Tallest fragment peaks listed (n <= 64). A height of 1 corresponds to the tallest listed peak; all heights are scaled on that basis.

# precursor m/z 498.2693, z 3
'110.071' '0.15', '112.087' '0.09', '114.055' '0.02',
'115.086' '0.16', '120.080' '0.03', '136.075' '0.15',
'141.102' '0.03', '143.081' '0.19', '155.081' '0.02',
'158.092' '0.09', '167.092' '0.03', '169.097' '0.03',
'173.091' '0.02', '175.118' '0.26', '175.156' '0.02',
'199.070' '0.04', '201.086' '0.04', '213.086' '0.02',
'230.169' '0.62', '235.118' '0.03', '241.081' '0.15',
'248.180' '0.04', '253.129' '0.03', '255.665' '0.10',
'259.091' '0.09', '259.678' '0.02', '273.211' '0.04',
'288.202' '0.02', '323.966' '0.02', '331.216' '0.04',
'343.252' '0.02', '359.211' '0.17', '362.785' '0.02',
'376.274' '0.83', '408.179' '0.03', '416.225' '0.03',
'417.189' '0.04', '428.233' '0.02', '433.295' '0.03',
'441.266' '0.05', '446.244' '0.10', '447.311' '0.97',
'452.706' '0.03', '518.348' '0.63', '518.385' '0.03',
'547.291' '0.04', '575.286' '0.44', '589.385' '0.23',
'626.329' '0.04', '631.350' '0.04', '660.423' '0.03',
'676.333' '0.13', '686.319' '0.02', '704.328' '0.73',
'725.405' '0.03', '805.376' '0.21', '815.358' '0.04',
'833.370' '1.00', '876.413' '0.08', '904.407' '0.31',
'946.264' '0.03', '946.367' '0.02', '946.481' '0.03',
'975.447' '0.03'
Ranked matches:
1. (tmt)-ESEEEAAAAK(tmt), probability 99%
Modified residues: a TMT 6/10/11-plex tag on the N-terminus and a TMT 6/10/11-plex tag on K10; Molecular formula: C57[13C]8H107N13[15N]2O24; Explained intensity: 81%; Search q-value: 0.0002; Source protein: Uncharacterized protein (CHLRE_11g482001v5, A0A2K3D8S7); Location: 124-133; Taxon: Chlamydomonas reinhardtii; Precursor neutral mass: 1491.786 Da
Assignments:
376.274,y1
447.311,y2
518.348,y3
259.678,y3 2+
589.385,y4
660.423,y5
359.211,b1
446.244,b2
575.286,b3
704.328,b4
833.370,b5
904.407,b6
975.447,b7
428.233,b2-H2O
686.319,b4-H2O
815.358,b5-H2O
331.216,a1
547.291,a3
676.333,a4
805.376,a5
876.413,a6
115.086,AA-CO internal
143.081,AA internal
173.091,EA-CO internal
201.086,EA internal
241.081,EE-H2O internal
259.091,EE internal
230.169,cleaved tag

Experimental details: This one is from Chlamydomonas reinhardtii. Sample details: method: TMT 6-plex, Q Exactive Plus. The digestion used trypsin. Fragmentation method: HCD.